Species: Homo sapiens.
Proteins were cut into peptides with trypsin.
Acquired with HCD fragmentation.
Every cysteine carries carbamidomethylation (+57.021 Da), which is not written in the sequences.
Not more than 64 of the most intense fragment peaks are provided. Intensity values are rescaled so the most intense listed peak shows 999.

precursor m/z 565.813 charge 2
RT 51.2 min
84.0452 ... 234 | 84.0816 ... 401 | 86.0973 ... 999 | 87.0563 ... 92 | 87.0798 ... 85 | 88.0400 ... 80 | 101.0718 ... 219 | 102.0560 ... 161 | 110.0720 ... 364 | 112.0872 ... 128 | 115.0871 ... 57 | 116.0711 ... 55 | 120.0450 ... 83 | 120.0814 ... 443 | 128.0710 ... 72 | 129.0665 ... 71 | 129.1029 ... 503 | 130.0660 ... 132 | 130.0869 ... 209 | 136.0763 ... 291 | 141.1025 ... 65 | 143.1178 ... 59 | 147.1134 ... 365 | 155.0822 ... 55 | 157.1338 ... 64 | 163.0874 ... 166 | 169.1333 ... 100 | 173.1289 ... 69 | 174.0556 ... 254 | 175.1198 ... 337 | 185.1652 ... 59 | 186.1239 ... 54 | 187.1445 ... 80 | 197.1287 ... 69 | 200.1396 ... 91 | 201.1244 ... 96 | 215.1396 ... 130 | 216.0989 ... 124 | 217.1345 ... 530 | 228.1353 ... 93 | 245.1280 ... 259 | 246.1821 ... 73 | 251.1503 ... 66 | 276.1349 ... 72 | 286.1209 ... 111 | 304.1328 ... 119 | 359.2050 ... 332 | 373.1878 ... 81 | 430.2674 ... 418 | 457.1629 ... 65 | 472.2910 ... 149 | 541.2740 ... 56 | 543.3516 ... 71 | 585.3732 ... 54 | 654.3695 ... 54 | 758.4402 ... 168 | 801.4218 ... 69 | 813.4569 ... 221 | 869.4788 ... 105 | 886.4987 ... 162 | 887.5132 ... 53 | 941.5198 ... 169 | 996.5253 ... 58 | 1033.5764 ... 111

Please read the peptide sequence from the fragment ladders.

With a charge of 2+, the precursor at m/z 565.813 amounts to 1129.611 Da as a neutral molecule.

y fragments, read from the C-terminus, starting with one water and one proton (19.018):
y1 147.1134: +128.0956 = K
y2 246.1821: +99.0687 = V
y4 430.2674: +184.0853 = possibly P + S (order not shown)
y5 543.3516: +113.0842 = L/I
y7 758.4402: +215.0886 = possibly N + T, or Q + S (order not shown)
y8 886.4987: +128.0585 = Q
y9 1033.5764: +147.0777 = F
The whole peptide (MH+) lies 97.04 above the last y ion, matching P

b ions in order from the N-terminus, measured from a proton (1.007):
b2 245.1280: +244.1207 = possibly F + P, or L/I + M (order not shown)
b3 373.1878: +128.0598 = Q

Together the steps give PFQ{215.0886}L{184.0853}VK, with each open stretch written as its mass. I and L are not distinguished.

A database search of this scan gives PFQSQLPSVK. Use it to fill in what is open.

215.0886: SQ, 215.091 by calculation
184.0853: PS, 184.085 by calculation
Whole peptide: calculated 1129.613 Da, measured 1129.611.

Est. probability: 99%
Ion assignments: Q-NH3 immonium at 84.0452; K-NH3 immonium at 84.0816; L/I immonium at 86.0973; Q immonium at 101.0718; F immonium at 120.0814; y1-H2O at 129.1029; y1-NH3 at 130.0869; y1 at 147.1134; a2 at 217.1345; b2 at 245.1280; y2 at 246.1821; b3 at 373.1878; y4 at 430.2674; y5 at 543.3516; y7 at 758.4402; y8-NH3 at 869.4788; y8 at 886.4987; y9 at 1033.5764